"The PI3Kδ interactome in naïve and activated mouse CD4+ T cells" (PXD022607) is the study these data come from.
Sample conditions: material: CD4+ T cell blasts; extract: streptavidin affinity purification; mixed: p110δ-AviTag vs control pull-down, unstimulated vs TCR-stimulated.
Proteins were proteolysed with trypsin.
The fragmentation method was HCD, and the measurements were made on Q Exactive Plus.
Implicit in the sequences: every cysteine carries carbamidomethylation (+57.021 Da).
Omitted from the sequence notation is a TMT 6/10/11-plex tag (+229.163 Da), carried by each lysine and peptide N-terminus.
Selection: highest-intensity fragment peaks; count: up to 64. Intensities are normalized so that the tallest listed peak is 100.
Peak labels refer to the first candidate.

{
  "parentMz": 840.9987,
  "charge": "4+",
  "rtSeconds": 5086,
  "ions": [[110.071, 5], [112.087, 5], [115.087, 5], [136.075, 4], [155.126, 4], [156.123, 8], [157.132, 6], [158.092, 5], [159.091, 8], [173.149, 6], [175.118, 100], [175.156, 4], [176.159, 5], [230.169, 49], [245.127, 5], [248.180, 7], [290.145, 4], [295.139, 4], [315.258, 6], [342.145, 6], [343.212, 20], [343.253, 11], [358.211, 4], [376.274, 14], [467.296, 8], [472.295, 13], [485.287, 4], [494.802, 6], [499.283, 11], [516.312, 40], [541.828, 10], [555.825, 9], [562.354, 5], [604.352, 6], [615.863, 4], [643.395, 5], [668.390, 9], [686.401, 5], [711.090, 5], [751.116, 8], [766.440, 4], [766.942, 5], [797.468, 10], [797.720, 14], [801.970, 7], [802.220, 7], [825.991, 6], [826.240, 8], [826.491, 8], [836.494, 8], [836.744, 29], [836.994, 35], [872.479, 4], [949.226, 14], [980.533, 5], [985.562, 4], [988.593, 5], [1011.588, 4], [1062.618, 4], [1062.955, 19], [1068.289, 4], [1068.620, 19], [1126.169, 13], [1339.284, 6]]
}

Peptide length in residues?
Peptide length = 24 residues.

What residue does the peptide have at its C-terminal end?
R, that is, arginine.

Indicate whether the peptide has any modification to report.
No, none.

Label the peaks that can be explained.
175.118 y1 +R; 290.145 y2 +D; 516.312 y4 +LI; 988.593 y6 +KD; 494.802 y6++; 615.863 y8++ +LE; 1126.169 y15++; 751.116 y15+++; 343.253 b1 +I; 472.295 b2 +E; 343.212 b4++ +GR; 499.283 b8++; 555.825 b9++ +L; 604.352 b10++ +P; 766.440 b13++ +PLN; 711.090 b16+++ +LKE; 949.226 b20+++; 1062.955 b23+++ +LID; 158.092 y1-NH3; 668.390 b4-NH3; 980.533 b8-NH3; 315.258 a1; 836.494 precursor-H2O++++; 836.744 precursor-NH3++++; 112.087 immonium R-NH3; 230.169 whole tag; 766.942 b13++ iso1; 836.994 precursor-NH3++++ iso1

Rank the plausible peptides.
IEGRPGASLPPLNLKELEKDLIDR (prob. 99%)

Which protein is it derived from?
Pyruvate carboxylase, mitochondrial (Pc, Q05920), residues 974 to 997; the same sequence is also encoded elsewhere (other genes: 1).

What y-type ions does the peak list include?
y1, y2, y4, y6, y8 and y15.